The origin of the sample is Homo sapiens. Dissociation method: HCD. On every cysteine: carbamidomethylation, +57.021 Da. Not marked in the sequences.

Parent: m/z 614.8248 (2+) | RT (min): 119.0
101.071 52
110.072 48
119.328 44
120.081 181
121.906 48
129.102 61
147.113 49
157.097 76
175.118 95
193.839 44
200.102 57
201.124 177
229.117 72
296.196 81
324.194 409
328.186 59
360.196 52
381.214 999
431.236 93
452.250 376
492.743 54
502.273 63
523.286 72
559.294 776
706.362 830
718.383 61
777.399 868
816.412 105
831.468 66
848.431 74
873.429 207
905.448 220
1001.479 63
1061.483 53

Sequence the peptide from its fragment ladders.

Precursor m/z 614.8248, charge 2+, neutral mass 1227.635 Da.

y series from the C-terminal end, starting value H2O + H+ (19.018):
y1 175.118: +156.100 = R
y3 360.196: +185.078 = a mass that would fit A + N, or G + Q
y4 431.236: +71.040 = A
y5 502.273: +71.037 = A
y6 559.294: +57.021 = G
y7 706.362: +147.068 = F
y8 777.399: +71.037 = A
y9 848.431: +71.032 = A
y10 905.448: +57.017 = G
Remainder from the last y ion to MH+: 323.19 = a gap of unknown composition

b ladder (N-terminus first), start = proton (1.007):
b 324.194: +323.187 = a gap of unknown composition
b 381.214: +57.020 = G
b 452.250: +71.036 = A
b 523.286: +71.036 = A

From these steps alone: {323.187}GAAFGAA{185.078}R.

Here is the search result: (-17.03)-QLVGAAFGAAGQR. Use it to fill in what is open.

(-17.03)-QLV weighs 323.185, for the gap of 323.187.
GQ weighs 185.080, for the gap of 185.078.
Total: 1227.636 Da calculated, 1227.635 Da from the precursor.

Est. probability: 0.99
Peak labels: 381.214 = b4, 777.399 = y8, 706.362 = y7, 559.294 = y6, 324.194 = b3, 452.250 = b5, 905.448 = y10, 120.081 = F immonium, 175.118 = y1, 431.236 = y4, 296.196 = a3, 157.097 = int. VG, 848.431 = y9, 523.286 = b6, 502.273 = y5, 129.102 = int. VG-CO, 200.102 = int. GAA, 360.196 = y3, 101.071 = Q immonium